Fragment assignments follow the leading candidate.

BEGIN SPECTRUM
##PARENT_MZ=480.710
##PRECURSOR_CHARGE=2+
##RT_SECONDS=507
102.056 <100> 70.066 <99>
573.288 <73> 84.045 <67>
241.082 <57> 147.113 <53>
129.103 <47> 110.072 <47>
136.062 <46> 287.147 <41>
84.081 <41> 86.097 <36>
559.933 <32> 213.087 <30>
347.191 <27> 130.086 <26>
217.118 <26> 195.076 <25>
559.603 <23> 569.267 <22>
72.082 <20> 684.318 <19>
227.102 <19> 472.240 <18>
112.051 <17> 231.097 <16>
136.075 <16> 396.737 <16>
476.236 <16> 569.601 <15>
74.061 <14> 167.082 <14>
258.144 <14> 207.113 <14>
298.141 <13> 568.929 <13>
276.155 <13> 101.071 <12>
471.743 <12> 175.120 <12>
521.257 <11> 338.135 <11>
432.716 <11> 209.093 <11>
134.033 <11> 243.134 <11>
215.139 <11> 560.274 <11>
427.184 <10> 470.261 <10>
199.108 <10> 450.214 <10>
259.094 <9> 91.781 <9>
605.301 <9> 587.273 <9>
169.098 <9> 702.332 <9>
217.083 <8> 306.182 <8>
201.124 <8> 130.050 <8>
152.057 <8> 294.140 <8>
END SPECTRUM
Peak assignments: y(1) (147.11) | y(2) (276.16) | y(3) (347.19) | y(4) (476.24) | y(5) (573.29) | y(5)(2+) (287.15) | y(6) (702.33) | b(2) (259.09) | y(1)-H2O (129.10) | y(1)-NH3 (130.09) | y(2)-H2O (258.14) | y(6)-H2O (684.32) | b(2)-H2O (241.08) | a(1) (102.06) | a(2) (231.10) | int PEA (298.14) | int EPEA (427.18) | imm(P) (70.07) | imm(E-H2O) (84.05) | imm(K-NH3) (84.08)
Call: EEEPEAEK
Certainty: confident
Formula: C39H61N9O19 | Monoisotopic mass: 959.4084 Da | Intensity explained: 52% | Protein match: Neurofilament medium polypeptide (Nefm, P08553) | Protein's organism: Mus musculus | Neutral mass: 959.405 Da | Order not shown by the fragments: none

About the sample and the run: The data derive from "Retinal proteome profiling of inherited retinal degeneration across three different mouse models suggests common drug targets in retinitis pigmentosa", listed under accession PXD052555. The origin of the sample is Mus musculus. Conditions of this sample: material: retina; genotype: Pde6b rd10 homozygous; health: retinitis pigmentosa model; time: postnatal day 38; setting: dark rearing to postnatal day 28, then cyclic light rearing for 9 days; sex: male. The peptides result from digestion with trypsin. The measurements used Q Exactive as the mass spectrometer and HCD for fragmentation.